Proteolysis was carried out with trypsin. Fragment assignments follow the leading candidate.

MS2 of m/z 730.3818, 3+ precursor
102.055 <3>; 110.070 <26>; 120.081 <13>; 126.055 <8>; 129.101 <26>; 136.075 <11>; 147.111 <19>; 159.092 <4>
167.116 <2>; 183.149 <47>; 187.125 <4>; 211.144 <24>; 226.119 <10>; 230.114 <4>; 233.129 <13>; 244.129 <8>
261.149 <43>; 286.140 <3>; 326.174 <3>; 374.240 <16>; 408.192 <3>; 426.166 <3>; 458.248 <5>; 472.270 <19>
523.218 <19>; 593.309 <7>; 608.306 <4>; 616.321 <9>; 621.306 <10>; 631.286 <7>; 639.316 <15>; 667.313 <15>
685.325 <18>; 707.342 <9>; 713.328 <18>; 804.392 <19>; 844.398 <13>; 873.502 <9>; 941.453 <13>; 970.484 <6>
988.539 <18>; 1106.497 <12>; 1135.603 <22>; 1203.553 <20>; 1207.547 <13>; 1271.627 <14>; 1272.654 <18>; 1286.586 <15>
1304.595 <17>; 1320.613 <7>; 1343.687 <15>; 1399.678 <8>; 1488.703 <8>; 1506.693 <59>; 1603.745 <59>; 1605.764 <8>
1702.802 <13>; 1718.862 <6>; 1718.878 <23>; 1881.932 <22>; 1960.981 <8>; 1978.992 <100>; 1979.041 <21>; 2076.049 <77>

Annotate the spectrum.
147.11 -> y(1)+, 374.24 -> y(3)+, 873.50 -> y(8)+, 988.54 -> y(9)+, 1135.60 -> y(10)+, 1272.65 -> y(11)+, 1343.69 -> y(12)+, 1718.88 -> y(15)+, 1881.93 -> y(16)+, 1978.99 -> y(17)+, 2076.05 -> y(18)+, 211.14 -> b(2)+, 129.10 -> y(1)-H2O+, 244.13 -> y(2)-NH3+, 1960.98 -> y(17)-H2O+, 1399.68 -> b(12)-H2O+, 183.15 -> a(2)+, 286.14 -> internal ADV, 408.19 -> internal PYF, 426.17 -> internal YFD, 523.22 -> internal PYFD, 707.34 -> internal PYFDIA, 110.07 -> immonium H, 120.08 -> immonium F, 136.08 -> immonium Y

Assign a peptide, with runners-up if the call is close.
LPPYFDIAHFDTIADVLNK
Match probability: 99%

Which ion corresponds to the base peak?
m/z 1978.992 is assigned as y(17)+, that is, the last 17 residues (PYFDIAHFDTIADVLNK), charge 1+.

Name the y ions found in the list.
y1, y3, y8, y9, y10, y11, y12, y15, y16, y17 and y18.